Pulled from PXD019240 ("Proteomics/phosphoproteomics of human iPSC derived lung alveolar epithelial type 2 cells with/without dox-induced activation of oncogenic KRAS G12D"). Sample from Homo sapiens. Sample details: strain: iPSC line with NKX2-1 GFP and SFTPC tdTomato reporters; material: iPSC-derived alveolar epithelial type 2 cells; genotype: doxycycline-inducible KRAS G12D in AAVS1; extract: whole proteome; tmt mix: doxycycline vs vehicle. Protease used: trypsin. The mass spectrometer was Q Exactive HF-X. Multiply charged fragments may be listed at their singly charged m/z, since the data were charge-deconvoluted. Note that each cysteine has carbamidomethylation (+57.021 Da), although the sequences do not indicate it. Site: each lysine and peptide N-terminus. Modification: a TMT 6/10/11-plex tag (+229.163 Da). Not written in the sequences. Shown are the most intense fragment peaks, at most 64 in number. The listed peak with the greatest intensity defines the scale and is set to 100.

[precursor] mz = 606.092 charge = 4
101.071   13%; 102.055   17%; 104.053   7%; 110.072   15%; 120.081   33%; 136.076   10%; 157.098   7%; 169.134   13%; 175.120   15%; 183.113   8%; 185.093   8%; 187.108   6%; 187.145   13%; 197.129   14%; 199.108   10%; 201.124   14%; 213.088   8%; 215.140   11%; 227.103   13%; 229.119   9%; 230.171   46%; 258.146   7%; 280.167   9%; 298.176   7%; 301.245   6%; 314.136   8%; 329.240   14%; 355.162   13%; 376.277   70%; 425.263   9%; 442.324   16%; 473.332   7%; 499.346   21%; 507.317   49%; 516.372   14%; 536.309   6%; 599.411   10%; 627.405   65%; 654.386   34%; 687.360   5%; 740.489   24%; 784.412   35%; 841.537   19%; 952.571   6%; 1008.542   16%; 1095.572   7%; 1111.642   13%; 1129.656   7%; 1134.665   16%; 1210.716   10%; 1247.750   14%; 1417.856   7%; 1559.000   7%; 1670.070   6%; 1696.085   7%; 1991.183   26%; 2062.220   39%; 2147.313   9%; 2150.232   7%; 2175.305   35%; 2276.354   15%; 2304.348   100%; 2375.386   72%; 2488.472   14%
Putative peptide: VLGQLTETGVVSPEQFMK, very strong, 99%
Mods: only the fixed ones; Elemental formula: C103[13C]8H183N23[15N]2O32S; Monoisotopic mass: 2420.3391 Da; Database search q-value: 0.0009; Observed mass: 2420.339 Da; Order taken from the database: E7-V11, P13-Q15
Identified fragments: 101.071: imm Q; 102.055: imm E; 104.053: imm M; 120.081: imm F; 230.171: whole tag; 258.146: int(TGV); 301.245: a(1); 314.136: int(SPE); 329.240: b(1); 355.162: int(PEQ); 376.277: y(1); 442.324: b(2); 499.346: b(3); 507.317: y(2); 599.411: a(4); 627.405: b(4); 654.386: y(3); 740.489: b(5); 841.537: b(6); 952.571: b(7)-H2O; 1008.542: y(6); 1095.572: y(7)